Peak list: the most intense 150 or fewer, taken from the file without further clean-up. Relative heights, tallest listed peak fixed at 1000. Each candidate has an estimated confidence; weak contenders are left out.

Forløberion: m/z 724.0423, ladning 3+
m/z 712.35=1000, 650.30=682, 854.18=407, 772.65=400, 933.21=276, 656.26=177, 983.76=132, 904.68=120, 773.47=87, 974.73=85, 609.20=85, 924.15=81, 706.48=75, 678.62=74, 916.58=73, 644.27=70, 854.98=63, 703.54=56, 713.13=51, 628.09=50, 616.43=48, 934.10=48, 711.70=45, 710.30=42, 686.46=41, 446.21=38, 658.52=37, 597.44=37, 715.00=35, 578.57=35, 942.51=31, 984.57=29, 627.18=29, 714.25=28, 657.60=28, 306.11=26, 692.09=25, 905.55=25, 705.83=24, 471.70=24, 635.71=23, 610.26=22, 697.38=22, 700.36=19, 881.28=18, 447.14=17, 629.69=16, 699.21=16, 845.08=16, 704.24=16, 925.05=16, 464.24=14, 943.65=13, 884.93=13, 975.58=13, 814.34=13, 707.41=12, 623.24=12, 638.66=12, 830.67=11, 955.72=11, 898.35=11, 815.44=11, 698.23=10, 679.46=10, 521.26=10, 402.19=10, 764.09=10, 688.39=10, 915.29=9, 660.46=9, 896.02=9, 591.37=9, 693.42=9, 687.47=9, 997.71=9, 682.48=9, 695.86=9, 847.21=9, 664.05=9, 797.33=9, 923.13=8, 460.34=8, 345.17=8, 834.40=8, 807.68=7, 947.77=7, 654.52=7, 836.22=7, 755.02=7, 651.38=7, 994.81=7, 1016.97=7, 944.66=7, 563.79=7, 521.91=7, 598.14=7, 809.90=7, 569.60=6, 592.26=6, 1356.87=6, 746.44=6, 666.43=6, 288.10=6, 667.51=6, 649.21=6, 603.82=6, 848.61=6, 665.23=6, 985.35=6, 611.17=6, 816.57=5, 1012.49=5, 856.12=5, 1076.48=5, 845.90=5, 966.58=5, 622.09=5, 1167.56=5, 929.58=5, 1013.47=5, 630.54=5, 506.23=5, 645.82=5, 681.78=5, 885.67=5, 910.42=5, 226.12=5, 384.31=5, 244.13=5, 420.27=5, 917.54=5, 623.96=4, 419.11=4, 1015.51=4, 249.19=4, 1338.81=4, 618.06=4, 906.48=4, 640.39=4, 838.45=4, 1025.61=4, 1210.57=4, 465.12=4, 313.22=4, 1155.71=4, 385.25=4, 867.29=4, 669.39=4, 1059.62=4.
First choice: GFTGTYTSTVNVGAKPEAITR
Assignment confidence: firm
Runners-up: none
Modifications: none | Monoisotopic mass: 2169.1066 Da | Precursor mass error: -0.7 ppm | Share of listed intensity explained: 53% | Backbone bonds with an ion: 10 of 20 | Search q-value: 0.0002 | Precursor neutral mass: 2169.105 Da | Order not shown by the fragments: G1-F2, T7-S8, N11-V12, G13-K15, P16-R21
Assignments:
306.11	b3
446.21	b5-H2O
471.70	y9²⁺
578.57	y11²⁺
609.20	b6-H2O
610.26	b6-H2O iso1
627.18	b6
628.09	y12²⁺
650.30	y19-H2O³⁺
656.26	y19³⁺
678.62	y13²⁺
686.46	y6
687.47	y6 iso1
710.30	b7-H2O
772.65	y15²⁺
854.18	y16²⁺
904.68	y17²⁺
916.58	b9
917.54	b9 iso1
924.15	y18-H2O²⁺
933.21	y18²⁺
942.51	y9
943.65	y9 iso1
974.73	y19-H2O²⁺
983.76	y19²⁺

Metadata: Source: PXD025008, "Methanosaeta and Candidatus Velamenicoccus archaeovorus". Recorded for this sample: run type: fraction series; organism: Methanosaeta and Candidatus Velamenicoccus archaeovorus (enrichment culture); material: cells; medium: methanogenic medium with limonene as carbon source; extract: 10 000 S pellet (10kS cells); fraction: gel slice 02. The protein sample was treated with trypsin for digestion. Fragmentation by CID; spectra measured on LTQ Orbitrap Velos. MS2 resolution: low (0.5 m/z tolerance).